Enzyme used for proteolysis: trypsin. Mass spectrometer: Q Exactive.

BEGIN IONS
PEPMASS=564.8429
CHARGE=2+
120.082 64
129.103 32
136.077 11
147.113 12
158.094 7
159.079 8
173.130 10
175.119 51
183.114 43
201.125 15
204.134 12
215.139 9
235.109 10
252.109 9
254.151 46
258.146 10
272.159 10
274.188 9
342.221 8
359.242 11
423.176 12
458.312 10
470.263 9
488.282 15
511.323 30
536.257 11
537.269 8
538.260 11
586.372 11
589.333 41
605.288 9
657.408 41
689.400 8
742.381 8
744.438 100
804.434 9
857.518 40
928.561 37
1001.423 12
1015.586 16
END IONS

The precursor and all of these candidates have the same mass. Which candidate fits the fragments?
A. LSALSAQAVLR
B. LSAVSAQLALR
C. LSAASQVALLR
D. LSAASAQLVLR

A, which is LSALSAQAVLR.

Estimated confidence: 99%
Marked peaks: 744.438: y7+, 175.119: y1+, 254.151: b3-H2O+, 183.114: b2-H2O+, 657.408: y6+, 857.518: y8+, 928.561: y9+, 1015.586: y10+, 201.125: b2+, 586.372: y5+, 458.312: y4+, 272.159: b3+, 173.130: a2+, 158.094: y1-NH3+